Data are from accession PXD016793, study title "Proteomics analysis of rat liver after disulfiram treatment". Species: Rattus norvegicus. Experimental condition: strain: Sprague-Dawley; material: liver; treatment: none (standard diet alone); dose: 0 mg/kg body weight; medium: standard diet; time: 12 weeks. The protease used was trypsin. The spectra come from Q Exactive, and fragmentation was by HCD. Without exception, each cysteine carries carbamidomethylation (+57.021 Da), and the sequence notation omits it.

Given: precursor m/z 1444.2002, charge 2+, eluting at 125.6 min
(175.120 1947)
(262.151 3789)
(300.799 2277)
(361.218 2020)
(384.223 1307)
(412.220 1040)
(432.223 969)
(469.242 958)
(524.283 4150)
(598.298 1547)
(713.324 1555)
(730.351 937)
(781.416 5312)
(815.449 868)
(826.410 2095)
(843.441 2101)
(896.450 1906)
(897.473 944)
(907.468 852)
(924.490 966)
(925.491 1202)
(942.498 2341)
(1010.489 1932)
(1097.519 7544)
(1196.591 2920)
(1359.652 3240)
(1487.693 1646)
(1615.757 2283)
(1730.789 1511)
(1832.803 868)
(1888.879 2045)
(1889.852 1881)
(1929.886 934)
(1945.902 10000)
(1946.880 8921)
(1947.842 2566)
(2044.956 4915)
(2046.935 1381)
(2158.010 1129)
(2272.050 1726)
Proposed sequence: GPSGLGFNIVGGTDQQYVSNDSGIYVSR
Posterior probability: 99%
Lower-ranked matches: none
Molecular formula: C125H191N35O44
Monoisotopic mass: 2886.3784 Da
Mass error: +2.6 ppm
Intensity explained: 78%
Measured neutral mass: 2886.386 Da
Peak assignments:
y1 175.120
y2 262.151
y3 361.218
a5 384.223
b5 412.220
int LGFN 432.223
b6 469.242
y4 524.283
b7-H2O 598.298
b8-NH3 713.324
b8 730.351
y7 781.416
b9-NH3 826.410
b9 843.441
y8 896.450
b10-H2O 924.490
b10-NH3 925.491
b10 942.498
y9 1010.489
y10 1097.519
y11 1196.591
y12 1359.652
y13 1487.693
y14 1615.757
y15 1730.789
y17 1888.879
y18 1945.902
y19 2044.956
y20 2158.010
y21 2272.050